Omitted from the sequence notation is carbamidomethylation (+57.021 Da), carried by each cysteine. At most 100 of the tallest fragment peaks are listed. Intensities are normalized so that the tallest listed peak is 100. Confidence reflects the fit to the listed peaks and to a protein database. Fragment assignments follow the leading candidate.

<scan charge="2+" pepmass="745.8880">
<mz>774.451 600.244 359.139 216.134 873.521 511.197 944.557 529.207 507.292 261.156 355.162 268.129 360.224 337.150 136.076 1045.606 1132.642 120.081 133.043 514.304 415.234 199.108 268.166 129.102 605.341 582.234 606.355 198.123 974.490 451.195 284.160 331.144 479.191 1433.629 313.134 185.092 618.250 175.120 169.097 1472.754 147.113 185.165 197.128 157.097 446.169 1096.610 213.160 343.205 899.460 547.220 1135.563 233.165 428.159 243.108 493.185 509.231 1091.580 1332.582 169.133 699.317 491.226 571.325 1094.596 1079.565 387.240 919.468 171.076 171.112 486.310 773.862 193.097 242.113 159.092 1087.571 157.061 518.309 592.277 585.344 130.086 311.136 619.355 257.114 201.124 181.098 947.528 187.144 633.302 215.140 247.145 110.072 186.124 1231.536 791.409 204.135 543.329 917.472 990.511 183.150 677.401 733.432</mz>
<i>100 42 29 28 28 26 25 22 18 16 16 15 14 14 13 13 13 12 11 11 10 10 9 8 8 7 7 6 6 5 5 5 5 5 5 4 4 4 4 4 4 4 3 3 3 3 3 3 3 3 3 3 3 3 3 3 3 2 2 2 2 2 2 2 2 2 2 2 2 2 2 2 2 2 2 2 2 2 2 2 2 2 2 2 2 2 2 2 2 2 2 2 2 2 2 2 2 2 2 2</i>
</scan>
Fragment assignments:
  120.081 immonium F
  129.102 y1-H2O
  130.086 y1-NH3
  133.043 immonium C(cam)
  147.113 y1
  157.097 internal VG
  169.097 internal PA
  169.133 internal VP-CO
  171.112 a2
  181.098 b2-H2O
  186.124 y2-H2O
  197.128 internal VP
  199.108 b2
  204.135 y2
  247.145 internal VF
  261.156 y3
  268.166 internal AVP
  331.144 a3
  359.139 b3
  360.224 y4
  415.234 internal PAVF
  428.159 b4-H2O
  446.169 b4
  507.292 y5
  514.304 y11-H2O 2+
  529.207 b5-H2O
  547.220 b5
  571.325 internal PAVFVG
  600.244 b6-H2O
  606.355 y6
  618.250 b6
  677.401 y7
  699.317 b7-H2O
  774.451 y8
  873.521 y9
  944.557 y10
  1045.606 y11
  1132.642 y12
What it could be:
* [Formyl]-LGCSTAVPAVFVGGK 0.90
Modified residues: formylation on the N-terminus
Elemental formula: C66H107N17O20S
Error: +1.0 ppm
Matched intensity: 62%
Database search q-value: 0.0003

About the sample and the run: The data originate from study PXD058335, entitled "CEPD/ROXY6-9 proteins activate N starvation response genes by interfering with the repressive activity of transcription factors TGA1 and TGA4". Organism: Arabidopsis thaliana. Roots labeled with 150 µM biotin for 1 h; streptavidin bead enrichment of biotinylated proteins, SDS-PAGE in-gel trypsin digest, C18 StageTip cleanup; nanoLC-MS/MS on Q Exactive HF, DDA top10 HCD. Sample details: strain: Col-0; material: root; treatment: biotin 150 µM, 1 h; extract: streptavidin pull-down of biotinylated proteins. Digestion protease: trypsin. Mass spectrometer: Q Exactive HF. Processing: isotope clusters collapsed and converted to charge 1; other peaks left as measured.